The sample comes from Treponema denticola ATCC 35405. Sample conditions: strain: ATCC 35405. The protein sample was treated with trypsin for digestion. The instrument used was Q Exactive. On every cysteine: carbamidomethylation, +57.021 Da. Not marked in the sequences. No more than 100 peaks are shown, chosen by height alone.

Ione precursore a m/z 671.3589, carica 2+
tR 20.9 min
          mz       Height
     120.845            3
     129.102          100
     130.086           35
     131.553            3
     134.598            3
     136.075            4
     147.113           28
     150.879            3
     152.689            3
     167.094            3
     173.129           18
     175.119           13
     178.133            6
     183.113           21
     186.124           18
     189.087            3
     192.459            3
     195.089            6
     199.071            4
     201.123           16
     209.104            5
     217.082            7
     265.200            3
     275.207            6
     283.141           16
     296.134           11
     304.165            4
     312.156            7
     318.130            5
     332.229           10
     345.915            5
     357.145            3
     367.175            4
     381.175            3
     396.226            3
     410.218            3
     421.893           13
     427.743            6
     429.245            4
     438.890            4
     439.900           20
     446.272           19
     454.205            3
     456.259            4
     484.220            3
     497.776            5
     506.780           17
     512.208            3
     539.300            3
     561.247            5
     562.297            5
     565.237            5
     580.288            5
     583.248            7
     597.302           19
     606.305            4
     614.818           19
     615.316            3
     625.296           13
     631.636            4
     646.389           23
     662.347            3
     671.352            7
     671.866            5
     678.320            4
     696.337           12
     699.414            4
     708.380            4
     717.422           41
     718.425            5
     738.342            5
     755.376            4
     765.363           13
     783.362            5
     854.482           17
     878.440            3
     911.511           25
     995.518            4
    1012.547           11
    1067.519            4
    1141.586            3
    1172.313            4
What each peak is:
147.113 → y1 +K
275.207 → y2 +K
332.229 → y3 +G
446.272 → y4 +N
646.389 → y6 +SI
717.422 → y7 +A
854.482 → y8 +H
427.743 → y8^2
911.511 → y9 +G
456.259 → y9^2
1012.547 → y10 +T
506.780 → y10^2
1141.586 → y11 +E
614.818 → y12^2 +S
201.123 → b2 +LS
625.296 → b6
696.337 → b7 +A
783.362 → b8 +S
1067.519 → b11 +ING
129.102 → y1-18
130.086 → y1-17
429.245 → y4-17
699.414 → y7-18
995.518 → y10-17
497.776 → y10-18^2
562.297 → y11-18^2
606.305 → y12-17^2
183.113 → b2-18
312.156 → b3-18
678.320 → b7-18
765.363 → b8-18
878.440 → b9-18
173.129 → a2
597.302 → a6
662.347 → parent-18^2
167.094 → GH-28 internal
186.124 → GK internal
189.087 → SE-28 internal
195.089 → GH internal
199.071 → SE-18 internal
209.104 → HA internal
217.082 → SE internal
296.134 → TGH internal
318.130 → SET internal
367.175 → TGHA internal
615.316 → y12^2 13C
718.425 → y7 13C
ID: LSETGHASINGKK (confident)
Modified residues: none; Chemical formula: C56H96N18O20; Monoisotopic mass: 1340.7048 Da; Explained intensity: 77%; Cleavages seen: 12 of 12; From protein: Lipoprotein (TDE_0324, Q73QW9); Residues: 33-45; Organism: Treponema denticola; Observed mass: 1340.703 Da; Order taken from the database: none